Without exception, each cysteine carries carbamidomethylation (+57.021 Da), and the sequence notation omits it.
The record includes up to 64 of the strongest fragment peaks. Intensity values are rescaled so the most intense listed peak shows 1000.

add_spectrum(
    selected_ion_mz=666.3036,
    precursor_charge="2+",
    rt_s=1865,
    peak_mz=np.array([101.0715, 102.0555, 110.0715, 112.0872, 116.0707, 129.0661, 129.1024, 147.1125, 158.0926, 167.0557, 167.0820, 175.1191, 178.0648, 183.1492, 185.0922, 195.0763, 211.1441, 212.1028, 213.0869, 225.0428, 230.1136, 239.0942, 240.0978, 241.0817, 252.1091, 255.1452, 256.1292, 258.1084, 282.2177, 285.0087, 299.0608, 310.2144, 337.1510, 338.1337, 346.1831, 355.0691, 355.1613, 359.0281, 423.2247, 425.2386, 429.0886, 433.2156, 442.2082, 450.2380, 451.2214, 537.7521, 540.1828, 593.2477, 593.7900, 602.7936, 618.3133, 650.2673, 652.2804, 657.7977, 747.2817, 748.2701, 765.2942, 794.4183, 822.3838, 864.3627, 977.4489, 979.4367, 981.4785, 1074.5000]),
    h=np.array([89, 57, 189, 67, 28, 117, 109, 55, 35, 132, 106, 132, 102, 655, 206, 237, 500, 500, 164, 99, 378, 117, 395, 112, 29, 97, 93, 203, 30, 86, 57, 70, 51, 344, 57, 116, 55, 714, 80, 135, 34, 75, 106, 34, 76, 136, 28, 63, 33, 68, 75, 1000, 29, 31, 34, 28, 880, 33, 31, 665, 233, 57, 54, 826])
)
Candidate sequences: {"QEPLVDGCSGGGR": 0.99}
Modifications: only the fixed ones | Chemical formula: C52H86N18O21S | Precursor error: -0.7 ppm | Matched intensity: 65% | Taxon: Homo sapiens | Residues whose order the peaks leave open: Q1-E2
Explained peaks:
y7 650.2673
y8 765.2942
y11 1074.5000
y9 864.3627
PL-CO internal 183.1492
PL internal 211.1441
b2-H2O 240.0978
a2 230.1136
b3-NH3 338.1337
y10 977.4489
b2 258.1084
y11++ 537.7521
PLVD internal 425.2386
y1 175.1191
b2-NH3 241.0817
a1 101.0715
b4-NH3 451.2214
y5 433.2156
PLV internal 310.2144
imm. R-NH3 112.0872
y6 593.2477
y4 346.1831
imm. E 102.0555
b3 355.1613
b3-H2O 337.1510
y1-NH3 158.0926
y8-H2O 747.2817
b4-H2O 450.2380
y8-NH3 748.2701

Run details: The sample was obtained from Homo sapiens. The sample: material: primary macrophages; treatment: influenza A virus infection (H3N2 Udorn); time: 6 h; extract: phosphopeptide enrichment (iron affinity); method: Q Exactive positive DDA top10 HCD, 110 min gradient. Dissociation method: HCD.